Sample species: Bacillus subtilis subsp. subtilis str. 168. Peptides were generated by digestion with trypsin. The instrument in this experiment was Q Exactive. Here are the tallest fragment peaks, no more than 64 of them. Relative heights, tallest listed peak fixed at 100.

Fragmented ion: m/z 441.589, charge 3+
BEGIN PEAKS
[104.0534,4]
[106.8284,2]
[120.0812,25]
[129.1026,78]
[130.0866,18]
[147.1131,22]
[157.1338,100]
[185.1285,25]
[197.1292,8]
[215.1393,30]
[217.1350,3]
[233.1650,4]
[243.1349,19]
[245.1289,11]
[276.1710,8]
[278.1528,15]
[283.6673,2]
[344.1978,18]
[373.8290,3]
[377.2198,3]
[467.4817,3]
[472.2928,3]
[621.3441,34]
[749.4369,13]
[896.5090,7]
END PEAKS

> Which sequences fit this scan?
ALELFKPFVMK
P(correct): 0.99

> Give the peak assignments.
157.1338 -> a2+; 129.1026 -> y1-H2O+; 621.3441 -> y5+; 215.1393 -> internal LE-CO; 120.0812 -> imm F; 185.1285 -> b2+; 147.1131 -> y1+; 243.1349 -> internal LE; 130.0866 -> y1-NH3+; 344.1978 -> internal PFV; 278.1528 -> y2+; 749.4369 -> y6+; 245.1289 -> internal PF; 276.1710 -> internal FK; 896.5090 -> y7+; 104.0534 -> imm M; 472.2928 -> internal KPFV; 217.1350 -> internal PF-CO; 377.2198 -> y3+